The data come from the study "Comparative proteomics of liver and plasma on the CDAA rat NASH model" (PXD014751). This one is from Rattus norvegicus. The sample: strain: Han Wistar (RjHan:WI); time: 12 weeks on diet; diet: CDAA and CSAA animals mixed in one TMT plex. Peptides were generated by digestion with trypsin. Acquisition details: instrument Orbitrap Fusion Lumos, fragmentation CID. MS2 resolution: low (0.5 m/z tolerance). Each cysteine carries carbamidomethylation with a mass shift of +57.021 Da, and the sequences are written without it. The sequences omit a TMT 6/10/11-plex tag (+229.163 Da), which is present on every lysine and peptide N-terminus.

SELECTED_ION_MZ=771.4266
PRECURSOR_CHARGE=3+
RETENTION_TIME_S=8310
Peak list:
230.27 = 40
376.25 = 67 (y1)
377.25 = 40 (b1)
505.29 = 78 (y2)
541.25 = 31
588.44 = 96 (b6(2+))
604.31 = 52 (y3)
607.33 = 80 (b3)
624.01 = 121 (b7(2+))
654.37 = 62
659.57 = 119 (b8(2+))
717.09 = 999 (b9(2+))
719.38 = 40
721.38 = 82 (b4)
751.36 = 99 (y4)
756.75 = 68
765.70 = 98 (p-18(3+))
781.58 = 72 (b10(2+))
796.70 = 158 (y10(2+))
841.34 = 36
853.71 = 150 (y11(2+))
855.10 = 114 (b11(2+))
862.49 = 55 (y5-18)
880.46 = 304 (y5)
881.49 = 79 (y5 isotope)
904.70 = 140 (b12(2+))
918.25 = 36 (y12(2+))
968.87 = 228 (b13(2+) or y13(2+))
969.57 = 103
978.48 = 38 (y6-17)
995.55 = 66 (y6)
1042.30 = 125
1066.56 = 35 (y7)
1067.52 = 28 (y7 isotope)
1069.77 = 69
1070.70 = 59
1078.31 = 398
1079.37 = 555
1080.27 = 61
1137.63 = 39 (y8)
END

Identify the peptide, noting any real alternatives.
{"FTENPKAADEFVEK": "99%"}

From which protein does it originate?
Hydroxyacyl-coenzyme A dehydrogenase, mitochondrial (Hadh, Q9WVK7), residues 82 to 95.

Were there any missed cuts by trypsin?
1 in total, after K6.